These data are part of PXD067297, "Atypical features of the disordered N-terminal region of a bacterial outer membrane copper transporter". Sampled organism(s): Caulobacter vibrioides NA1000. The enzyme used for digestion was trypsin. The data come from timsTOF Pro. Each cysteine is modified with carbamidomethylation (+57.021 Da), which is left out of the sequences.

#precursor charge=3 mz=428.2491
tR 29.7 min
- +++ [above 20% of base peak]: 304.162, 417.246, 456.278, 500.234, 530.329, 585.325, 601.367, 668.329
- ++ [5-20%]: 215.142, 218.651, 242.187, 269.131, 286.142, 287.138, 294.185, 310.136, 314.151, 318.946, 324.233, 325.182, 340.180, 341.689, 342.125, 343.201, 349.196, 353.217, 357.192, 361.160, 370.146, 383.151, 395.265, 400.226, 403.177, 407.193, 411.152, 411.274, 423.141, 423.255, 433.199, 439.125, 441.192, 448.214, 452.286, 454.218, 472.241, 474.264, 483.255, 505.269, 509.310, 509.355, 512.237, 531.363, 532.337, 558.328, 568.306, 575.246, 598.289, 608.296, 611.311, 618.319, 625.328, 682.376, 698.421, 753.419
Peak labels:
- b2, 242.187
- y2-17, 287.138
- y2, 304.162
- b6^2+, 341.689
- internal KVD, 343.201
- internal PALI, 395.265
- y3, 417.246
- b4, 456.278
- internal KVDE, 472.241
- y4, 530.329
- b5, 585.325
- y5, 601.367
- b6, 682.376
- y6, 698.421
- b7, 753.419
Sequence: LKVDEPALIER
Probability: 0.99
Mods: none | Molecular formula: C57H99N15O18 | Calculated monoisotopic mass: 1281.7293 Da | Precursor mass error: -2.9 ppm | Share of listed intensity explained: 51% | Cleavages seen: 7 of 10 | Species: Caulobacter vibrioides